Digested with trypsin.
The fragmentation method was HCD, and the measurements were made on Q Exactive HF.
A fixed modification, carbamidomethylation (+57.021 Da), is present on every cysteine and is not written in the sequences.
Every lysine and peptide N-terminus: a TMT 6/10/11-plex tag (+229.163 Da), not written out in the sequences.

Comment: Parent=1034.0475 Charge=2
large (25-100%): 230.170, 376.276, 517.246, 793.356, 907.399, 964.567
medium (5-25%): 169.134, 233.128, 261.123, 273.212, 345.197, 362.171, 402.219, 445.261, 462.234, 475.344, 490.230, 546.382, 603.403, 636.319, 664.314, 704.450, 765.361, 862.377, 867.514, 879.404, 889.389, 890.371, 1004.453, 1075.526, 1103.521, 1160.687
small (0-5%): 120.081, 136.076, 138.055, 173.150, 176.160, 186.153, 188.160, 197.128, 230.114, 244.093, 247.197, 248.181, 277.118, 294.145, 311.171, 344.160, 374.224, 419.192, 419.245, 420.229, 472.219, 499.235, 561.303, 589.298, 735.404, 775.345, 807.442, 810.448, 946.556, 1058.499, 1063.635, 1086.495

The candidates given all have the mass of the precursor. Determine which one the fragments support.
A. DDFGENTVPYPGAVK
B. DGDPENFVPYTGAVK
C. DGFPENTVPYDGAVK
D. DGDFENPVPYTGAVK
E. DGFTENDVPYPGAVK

Answer: D
In terms of matched b and y ions, the counts are 9 for A, 13 for B, 6 for C, 17 for D and 6 for E.

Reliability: high
Labelled peaks: [(376.276, "y(1)"), (475.344, "y(2)"), (546.382, "y(3)"), (603.403, "y(4)"), (704.450, "y(5)"), (867.514, "y(6)"), (964.567, "y(7)"), (1063.635, "y(8)"), (1160.687, "y(9)"), (345.197, "b(1)"), (402.219, "b(2)"), (517.246, "b(3)"), (664.314, "b(4)"), (793.356, "b(5)"), (907.399, "b(6)"), (1004.453, "b(7)"), (1103.521, "b(8)"), (946.556, "y(7)-H2O"), (499.235, "b(3)-H2O"), (775.345, "b(5)-H2O"), (889.389, "b(6)-H2O"), (890.371, "b(6)-NH3"), (1086.495, "b(8)-NH3"), (374.224, "a(2)"), (636.319, "a(4)"), (765.361, "a(5)"), (879.404, "a(6)"), (1075.526, "a(8)"), (169.134, "internal-PV-CO"), (197.128, "internal-PV"), (230.114, "internal-TGA"), (233.128, "internal-PY-CO"), (244.093, "internal-EN"), (261.123, "internal-PY"), (277.118, "internal-FE"), (311.171, "internal-NPV"), (344.160, "internal-PYT-H2O"), (362.171, "internal-PYT"), (419.192, "internal-PYTG"), (490.230, "internal-PYTGA"), (589.298, "internal-PYTGAV"), (120.081, "imm(F)"), (136.076, "imm(Y)"), (230.170, "intact tag")]